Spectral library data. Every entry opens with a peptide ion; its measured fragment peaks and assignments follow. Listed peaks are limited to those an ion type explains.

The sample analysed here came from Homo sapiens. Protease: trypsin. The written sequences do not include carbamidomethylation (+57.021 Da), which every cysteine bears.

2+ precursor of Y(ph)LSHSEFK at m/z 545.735
> 225.098 <6> int. SH
> 329.124 <15> a2+
> 405.211 <6> y3-H2O+
> 426.149 <6> b3-H2O+
> 492.245 <7> y4-H2O+
> 510.254 <17> y4+
> 537.229 <11> precursor-NH3++
> 647.314 <24> y5+
> 650.232 <6> b5-H2O+
> 668.242 <14> b5+
> 716.332 <10> y6-H2O+
> 734.348 <100> y6+
> 779.279 <42> b6-H2O+
> 797.293 <49> b6+
> 847.427 <19> y7+
> 944.360 <8> b7+
> 945.367 <8> b7+ isotope
Confidence in the match: very high, 99%

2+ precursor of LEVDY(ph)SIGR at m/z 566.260
> 215.136 <3> a2+
> 243.132 <5> b2+
> 314.206 <2> a3+
> 395.659 <2> y6++
> 432.255 <18> y4+
> 436.188 <2> y7-H2O++
> 445.193 <15> y7++
> 458.129 <4> int. VDY(ph)
> 509.713 <2> y8++
> 545.164 <2> int. VDY(ph)S
> 675.287 <27> y5+
> 790.317 <86> y6+
> 872.367 <2> y7-NH3+
> 889.387 <100> y7+
> 1000.410 <6> y8-H2O+
> 1018.425 <25> y8+
Confidence in the match: very high, 99%

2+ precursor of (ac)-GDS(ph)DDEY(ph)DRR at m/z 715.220
> 399.113 <2> b4-H3PO4+
> 467.171 <7> y6++
> 514.138 <2> b5-H3PO4+
> 524.688 <6> y7++
> 559.198 <7> y8-H3PO4++
> 612.114 <2> b5+
> 616.708 <3> y9-H3PO4++
> 666.232 <100> precursor-H3PO4++
> 706.218 <6> precursor-H2O++
> 706.711 <6> precursor-NH3++
> 1001.237 <2> b8-H3PO4+
> 1002.240 <3> b8-H3PO4+ isotope
> 1157.353 <3> b9-H3PO4+
Confidence in the match: very high, 99%